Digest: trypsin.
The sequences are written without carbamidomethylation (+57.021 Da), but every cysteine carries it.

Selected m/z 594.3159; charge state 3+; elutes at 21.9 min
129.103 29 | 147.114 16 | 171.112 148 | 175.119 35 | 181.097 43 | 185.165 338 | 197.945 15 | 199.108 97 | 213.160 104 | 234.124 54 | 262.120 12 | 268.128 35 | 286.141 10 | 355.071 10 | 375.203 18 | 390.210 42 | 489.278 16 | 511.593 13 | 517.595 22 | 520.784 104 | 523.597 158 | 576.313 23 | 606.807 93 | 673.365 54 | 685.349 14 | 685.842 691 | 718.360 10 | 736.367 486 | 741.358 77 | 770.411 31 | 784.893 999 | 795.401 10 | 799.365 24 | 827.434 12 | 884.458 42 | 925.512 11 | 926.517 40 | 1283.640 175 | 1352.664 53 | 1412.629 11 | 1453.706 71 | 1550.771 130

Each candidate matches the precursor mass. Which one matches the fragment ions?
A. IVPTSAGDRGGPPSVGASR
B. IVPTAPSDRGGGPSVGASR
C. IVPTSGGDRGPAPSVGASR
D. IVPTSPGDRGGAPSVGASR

The answer is A, IVPTSAGDRGGPPSVGASR.

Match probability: 99%
Ions assigned:
171.11	int PT-CO
175.12	y1
181.10	int PT-H2O
185.17	a2
199.11	int PT
213.16	b2
268.13	int PTS-H2O
286.14	int PTS
390.21	y4
489.28	y5
520.78	y11^2+
523.60	y17^3+
576.31	y6
606.81	y13^2+
673.37	y7
685.84	y15^2+
736.37	y16^2+
770.41	y8
784.89	y17^2+
795.40	b18-NH3^2+
827.43	y9
884.46	y10
1283.64	y14
1352.66	y15-H2O
1453.71	y16-H2O
1550.77	y17-H2O